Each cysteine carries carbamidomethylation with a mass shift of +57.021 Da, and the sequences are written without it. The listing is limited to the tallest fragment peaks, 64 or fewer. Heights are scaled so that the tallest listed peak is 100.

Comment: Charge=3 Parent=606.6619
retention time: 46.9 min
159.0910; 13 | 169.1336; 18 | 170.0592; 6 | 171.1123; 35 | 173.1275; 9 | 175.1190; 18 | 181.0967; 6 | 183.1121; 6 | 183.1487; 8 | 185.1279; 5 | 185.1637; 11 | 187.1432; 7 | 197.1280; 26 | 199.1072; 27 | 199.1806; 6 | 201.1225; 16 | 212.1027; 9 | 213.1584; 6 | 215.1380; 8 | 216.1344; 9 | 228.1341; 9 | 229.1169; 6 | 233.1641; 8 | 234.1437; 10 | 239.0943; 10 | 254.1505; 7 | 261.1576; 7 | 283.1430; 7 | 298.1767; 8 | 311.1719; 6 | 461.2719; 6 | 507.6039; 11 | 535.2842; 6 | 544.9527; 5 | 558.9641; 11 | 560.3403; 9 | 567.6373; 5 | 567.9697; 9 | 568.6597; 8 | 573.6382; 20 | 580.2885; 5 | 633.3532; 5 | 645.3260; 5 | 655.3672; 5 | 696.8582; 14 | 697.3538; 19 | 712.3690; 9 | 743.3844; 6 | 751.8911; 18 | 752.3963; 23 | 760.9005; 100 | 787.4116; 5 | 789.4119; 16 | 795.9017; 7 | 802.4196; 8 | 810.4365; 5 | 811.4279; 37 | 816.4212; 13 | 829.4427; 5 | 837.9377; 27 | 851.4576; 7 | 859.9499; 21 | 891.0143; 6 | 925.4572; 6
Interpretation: none found

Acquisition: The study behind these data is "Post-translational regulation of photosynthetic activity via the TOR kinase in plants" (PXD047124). Species of origin: Nicotiana benthamiana. Sample details: material: leaf; treatment: biotin labelling; time: 30 min; extract: streptavidin enrichment of biotinylated proteins. Protease: trypsin. Run on Q Exactive, fragmented with HCD.